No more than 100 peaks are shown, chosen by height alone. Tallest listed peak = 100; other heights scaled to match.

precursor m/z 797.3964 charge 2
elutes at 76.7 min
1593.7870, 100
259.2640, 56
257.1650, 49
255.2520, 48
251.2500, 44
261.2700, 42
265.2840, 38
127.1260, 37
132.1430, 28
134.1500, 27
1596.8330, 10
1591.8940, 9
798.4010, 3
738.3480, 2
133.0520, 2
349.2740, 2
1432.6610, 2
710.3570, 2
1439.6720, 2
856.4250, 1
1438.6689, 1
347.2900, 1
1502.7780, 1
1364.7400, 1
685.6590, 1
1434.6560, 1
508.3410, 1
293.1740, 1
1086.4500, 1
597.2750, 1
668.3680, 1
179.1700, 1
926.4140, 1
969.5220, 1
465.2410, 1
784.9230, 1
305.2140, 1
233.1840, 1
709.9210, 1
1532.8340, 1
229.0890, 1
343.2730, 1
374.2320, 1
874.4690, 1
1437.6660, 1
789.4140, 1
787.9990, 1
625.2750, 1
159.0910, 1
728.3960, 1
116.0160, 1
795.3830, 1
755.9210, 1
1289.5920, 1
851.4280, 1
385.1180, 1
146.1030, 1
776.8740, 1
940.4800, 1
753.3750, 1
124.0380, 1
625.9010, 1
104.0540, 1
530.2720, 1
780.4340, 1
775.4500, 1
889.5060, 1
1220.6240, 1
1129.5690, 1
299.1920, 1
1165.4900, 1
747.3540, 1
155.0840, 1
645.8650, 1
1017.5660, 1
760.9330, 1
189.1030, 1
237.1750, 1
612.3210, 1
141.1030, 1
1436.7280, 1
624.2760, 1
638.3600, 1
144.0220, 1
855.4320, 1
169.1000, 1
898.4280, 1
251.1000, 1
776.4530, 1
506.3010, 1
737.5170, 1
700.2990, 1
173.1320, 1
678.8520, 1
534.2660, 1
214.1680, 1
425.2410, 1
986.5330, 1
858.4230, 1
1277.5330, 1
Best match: [TMTpro]-C[Carbamidomethyl]C[Carbamidomethyl]LGMC[Carbamidomethyl]GK[TMTpro] [high]
Mods: a TMTpro tag on the N-terminus, carbamidomethylation on C1, carbamidomethylation on C2, carbamidomethylation on C6 and a TMTpro tag on K8
Molecular formula: C52[13C]14H114N14[15N]4O18S4
Monoisotopic mass: 1592.7792 Da
Precursor error: -0.6 ppm
Intensity explained: 37%
Residues the ladder does not order: G7-K8
What each peak is: 508.3410 (y2); 668.3680 (y3); 856.4250 (y5); 969.5220 (y6); 1129.5690 (y7); 465.2410 (b1); 625.2750 (b2); 738.3480 (b3); 795.3830 (b4); 926.4140 (b5); 1086.4500 (b6); 597.2750 (a2); 710.3570 (a3); 898.4280 (a5); 1593.7870 (prec); 104.0540 (imm(M)); 305.2140 (tag ion); 127.1260 (reporter); 132.1430 (reporter); 134.1500 (reporter)

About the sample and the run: Organism of origin: Cricetulus griseus. Proteins were cut into peptides with trypsin. Instrument | timsTOF Pro.